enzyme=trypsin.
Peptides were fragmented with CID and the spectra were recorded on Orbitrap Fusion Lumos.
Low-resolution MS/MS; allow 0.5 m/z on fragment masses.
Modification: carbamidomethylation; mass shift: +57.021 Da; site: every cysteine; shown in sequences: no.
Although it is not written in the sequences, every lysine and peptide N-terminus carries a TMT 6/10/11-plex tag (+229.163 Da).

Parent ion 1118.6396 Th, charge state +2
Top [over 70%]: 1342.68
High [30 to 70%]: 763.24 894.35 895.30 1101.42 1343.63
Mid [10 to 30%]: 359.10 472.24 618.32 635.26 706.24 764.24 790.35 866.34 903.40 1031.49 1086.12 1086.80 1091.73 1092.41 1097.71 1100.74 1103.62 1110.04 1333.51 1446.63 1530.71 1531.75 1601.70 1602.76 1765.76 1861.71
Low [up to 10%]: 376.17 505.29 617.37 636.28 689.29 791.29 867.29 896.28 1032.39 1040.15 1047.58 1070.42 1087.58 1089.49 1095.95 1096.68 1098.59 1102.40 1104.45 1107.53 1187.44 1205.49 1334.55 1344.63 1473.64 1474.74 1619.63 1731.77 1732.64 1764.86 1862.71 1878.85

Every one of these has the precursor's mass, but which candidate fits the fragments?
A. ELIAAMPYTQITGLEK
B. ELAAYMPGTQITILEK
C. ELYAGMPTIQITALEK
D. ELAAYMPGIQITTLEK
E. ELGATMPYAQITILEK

The answer is C, ELYAGMPTIQITALEK. How many b and y ions match? 8 for A, 7 for B, 23 for C, 7 for D and 8 for E.

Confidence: confident
Assigned peaks: 359.10 b1 | 376.17 y1 | 472.24 b2 | 505.29 y2 | 617.37 b3-H2O | 618.32 y3 | 635.26 b3 | 636.28 b3 M+1 | 689.29 y4 | 706.24 b4 | 763.24 b5 | 764.24 b5 M+1 | 790.35 y5 | 791.29 y5 M+1 | 866.34 a6 | 894.35 b6 | 895.30 b6 M+1 | 903.40 y6 | 1031.49 y7 | 1032.39 y7 M+1 | 1092.41 b8 | 1187.44 b9-H2O | 1205.49 b9 | 1333.51 b10 | 1334.55 b10 M+1 | 1342.68 y10 | 1343.63 y10 M+1 | 1446.63 b11 | 1473.64 y11 | 1474.74 y11 M+1 | 1530.71 y12 | 1531.75 y12 M+1 | 1601.70 y13 or b13-NH3 | 1731.77 b14 | 1732.64 b14 M+1 | 1764.86 y14